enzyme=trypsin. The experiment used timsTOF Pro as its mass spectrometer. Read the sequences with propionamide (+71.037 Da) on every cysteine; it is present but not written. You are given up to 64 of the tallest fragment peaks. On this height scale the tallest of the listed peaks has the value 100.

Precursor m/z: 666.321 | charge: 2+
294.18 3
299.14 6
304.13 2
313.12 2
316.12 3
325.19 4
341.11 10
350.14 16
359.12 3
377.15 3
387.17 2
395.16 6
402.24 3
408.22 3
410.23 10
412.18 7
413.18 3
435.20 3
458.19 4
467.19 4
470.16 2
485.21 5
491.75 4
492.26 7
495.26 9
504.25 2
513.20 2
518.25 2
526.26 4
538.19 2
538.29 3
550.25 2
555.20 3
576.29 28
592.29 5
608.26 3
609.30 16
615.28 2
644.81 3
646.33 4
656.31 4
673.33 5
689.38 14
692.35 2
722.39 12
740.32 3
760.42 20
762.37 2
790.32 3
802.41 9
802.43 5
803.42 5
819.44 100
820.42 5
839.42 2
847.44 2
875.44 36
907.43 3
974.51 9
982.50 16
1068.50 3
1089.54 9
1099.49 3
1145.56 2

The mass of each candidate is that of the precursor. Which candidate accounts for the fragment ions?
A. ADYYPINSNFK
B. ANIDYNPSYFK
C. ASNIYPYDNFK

Candidate A: ADYYPINSNFK.

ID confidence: very high
Fragment matches:
| m/z | ion |
|---|---|
| 294.18 | y(2) |
| 350.14 | b(3) |
| 408.22 | y(3) |
| 410.23 | y(7)++ |
| 485.21 | a(4) |
| 491.75 | y(8)++ |
| 495.26 | y(4) |
| 513.20 | b(4) |
| 526.26 | internal PINSN |
| 609.30 | y(5) |
| 673.33 | internal PINSNF |
| 722.39 | y(6) |
| 802.41 | y(7)-NH3 |
| 819.44 | y(7) |
| 982.50 | y(8) |
| 1145.56 | y(9) |